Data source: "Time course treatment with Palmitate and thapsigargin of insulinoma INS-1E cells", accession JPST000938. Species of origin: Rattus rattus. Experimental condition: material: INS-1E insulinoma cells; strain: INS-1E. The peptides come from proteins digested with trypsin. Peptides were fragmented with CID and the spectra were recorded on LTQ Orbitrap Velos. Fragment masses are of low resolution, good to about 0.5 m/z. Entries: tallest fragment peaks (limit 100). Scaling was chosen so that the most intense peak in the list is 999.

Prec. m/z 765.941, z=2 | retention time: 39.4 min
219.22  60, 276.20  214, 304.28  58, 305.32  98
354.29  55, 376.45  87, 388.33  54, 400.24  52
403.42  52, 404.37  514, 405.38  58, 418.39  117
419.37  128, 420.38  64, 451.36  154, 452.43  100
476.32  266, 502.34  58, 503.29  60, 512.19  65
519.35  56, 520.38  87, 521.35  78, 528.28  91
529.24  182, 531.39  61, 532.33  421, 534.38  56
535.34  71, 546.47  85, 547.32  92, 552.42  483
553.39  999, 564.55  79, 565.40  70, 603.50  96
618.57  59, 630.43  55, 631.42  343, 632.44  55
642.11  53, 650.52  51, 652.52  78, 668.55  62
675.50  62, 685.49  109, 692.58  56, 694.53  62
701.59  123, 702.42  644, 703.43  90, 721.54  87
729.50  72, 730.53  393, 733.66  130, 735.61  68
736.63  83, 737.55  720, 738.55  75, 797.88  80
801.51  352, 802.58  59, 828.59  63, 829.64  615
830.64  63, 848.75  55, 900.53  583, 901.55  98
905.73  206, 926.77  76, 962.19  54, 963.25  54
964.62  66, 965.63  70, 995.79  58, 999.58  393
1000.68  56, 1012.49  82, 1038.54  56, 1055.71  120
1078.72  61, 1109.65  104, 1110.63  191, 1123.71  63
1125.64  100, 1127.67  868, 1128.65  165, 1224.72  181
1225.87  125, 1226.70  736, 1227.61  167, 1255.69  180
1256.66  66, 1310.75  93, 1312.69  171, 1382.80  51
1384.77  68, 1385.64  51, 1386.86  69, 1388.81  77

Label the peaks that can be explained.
{"y2": 276.20, "a1": 376.45, "b1": 404.37, "y4": 476.32, "b2": 532.33, "y10 2+": 564.55, "a3": 603.50, "b3": 631.42, "b3 13C": 632.44, "y6": 702.42, "y6 13C": 703.43, "b4": 730.53, "y7": 801.51, "y7 13C": 802.58, "b5": 829.64, "b5 13C": 830.64, "y8": 900.53, "y8 13C": 901.55, "b6": 926.77, "y9": 999.58, "y9 13C": 1000.68, "b7": 1055.71, "y10-H2O or b8-NH3": 1109.65, "y10-NH3": 1110.63, "y10": 1127.67, "y10 13C": 1128.65, "b9": 1255.69, "b9 13C": 1256.66}

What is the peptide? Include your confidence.
(+304.21)-VQVVVPEAETR (prob. 99%)